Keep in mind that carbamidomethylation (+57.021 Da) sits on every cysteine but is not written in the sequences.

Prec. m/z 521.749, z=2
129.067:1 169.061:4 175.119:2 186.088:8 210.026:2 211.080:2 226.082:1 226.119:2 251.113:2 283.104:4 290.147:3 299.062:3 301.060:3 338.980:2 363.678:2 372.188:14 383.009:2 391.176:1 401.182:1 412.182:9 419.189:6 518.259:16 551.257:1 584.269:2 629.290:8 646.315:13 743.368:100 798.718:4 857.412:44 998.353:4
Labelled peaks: 175.119 = y1 | 290.147 = y2 | 419.189 = y3 | 518.259 = y4 | 646.315 = y5 | 743.368 = y6 | 372.188 = y6++ | 857.412 = y7 | 186.088 = b2 | 401.182 = y3-H2O | 629.290 = y5-NH3 | 363.678 = y6-NH3++ | 169.061 = b2-NH3 | 283.104 = b3-NH3 | 226.119 = int. PQ
Top hit: GQNPQVEDR (near certain)
Modifications: none
Chemical formula: C41H67N15O17
Explained intensity: 85%
Backbone bonds with an ion: 7 of 8
Order not fixed by the main ion series: G1-Q2

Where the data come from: Digested with trypsin. The instrument was Q Exactive.